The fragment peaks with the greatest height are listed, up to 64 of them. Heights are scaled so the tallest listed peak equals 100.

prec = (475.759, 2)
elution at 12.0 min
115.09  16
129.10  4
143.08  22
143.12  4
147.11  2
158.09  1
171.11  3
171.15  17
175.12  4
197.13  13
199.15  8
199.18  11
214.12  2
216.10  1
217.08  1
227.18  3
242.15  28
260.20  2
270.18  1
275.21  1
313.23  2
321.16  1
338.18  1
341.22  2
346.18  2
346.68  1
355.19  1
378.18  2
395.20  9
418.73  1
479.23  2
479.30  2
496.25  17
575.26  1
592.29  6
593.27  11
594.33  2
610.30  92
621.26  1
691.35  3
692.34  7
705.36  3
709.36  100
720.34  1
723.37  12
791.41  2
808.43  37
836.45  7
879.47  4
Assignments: 115.09 a2; 143.08 b2; 143.12 internal AV-CO; 158.09 y1-NH3; 171.11 internal AV; 171.15 internal VV-CO; 175.12 y1; 199.15 internal VV; 214.12 internal VN; 216.10 internal NT; 242.15 b3; 270.18 internal AVV; 313.23 a4; 321.16 y2-NH3; 338.18 y2; 341.22 b4; 346.18 y6-H2O++; 346.68 y6-NH3++; 355.19 y6++; 378.18 y3-NH3; 395.20 y3; 479.23 y4-NH3; 496.25 y4; 592.29 y5-H2O; 593.27 y5-NH3; 610.30 y5; 691.35 y6-H2O; 692.34 y6-NH3; 709.36 y6; 791.41 y7-NH3; 808.43 y7; 879.47 y8
Interpretation: AAVVNTGYR
Est. probability: 0.99
Molecular formula: C41H67N13O13
Calculated monoisotopic mass: 949.4981 Da
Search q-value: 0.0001
Protein match: Large ribosomal subunit protein eL32 (rpl32e, Q6LXD6)
Location: 54-62
Organism: Methanococcus maripaludis
Order not fixed by the main ion series: none

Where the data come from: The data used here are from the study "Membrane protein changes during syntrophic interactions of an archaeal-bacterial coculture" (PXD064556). The study covers Nitratidesulfovibrio vulgaris str. Hildenborough and Methanococcus maripaludis S2. Sample conditions: treatment: monoculture; material: whole cells; medium: CCMA medium, anaerobic, 37 °C; time: stationary phase. Enzyme used for proteolysis: trypsin. The peptide ions were fragmented by HCD; the mass spectrometer was Orbitrap Exploris 480.